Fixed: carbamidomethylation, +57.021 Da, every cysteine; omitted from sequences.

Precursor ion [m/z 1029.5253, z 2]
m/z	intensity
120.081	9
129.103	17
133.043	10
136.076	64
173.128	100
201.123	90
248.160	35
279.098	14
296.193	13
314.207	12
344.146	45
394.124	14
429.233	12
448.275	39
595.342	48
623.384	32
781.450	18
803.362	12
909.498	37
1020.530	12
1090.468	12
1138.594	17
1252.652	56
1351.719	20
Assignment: SLLDDYVNTQGASVFSLTK
Probability correct: 99%
PTMs: none
Elemental formula: C91H144N22O32
Precursor error: +2.1 ppm
Matched intensity: 87%
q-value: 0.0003
Residues the ladder does not order: S1-L2, D5-Y6, N8-Q10, G11-A12, S13-V14, S16-L17, T18-K19
Fragment ions: 248.160: y(2), 448.275: y(4), 595.342: y(5), 781.450: y(7), 909.498: y(9), 1252.652: y(12), 1351.719: y(13), 201.123: b(2), 314.207: b(3), 429.233: b(4), 129.103: y(1)-H2O, 296.193: b(3)-H2O, 173.128: a(2), 279.098: int DY, 344.146: int LDD, 394.124: int DDY, 120.081: Imm-F, 136.076: Imm-Y

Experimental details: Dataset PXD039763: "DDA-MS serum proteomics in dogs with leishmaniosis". Organism(s): Canis lupus familiaris. Serum from healthy and Leishmania-infected dogs was pooled and processed by enrichment and fractionation to build a DDA spectral library for later SWATH-MS. Conditions of this sample: material: serum; extract: SCX elution 100 mM NH4HCO3. For digestion, trypsin was used. Mass spectrometer used: Q Exactive.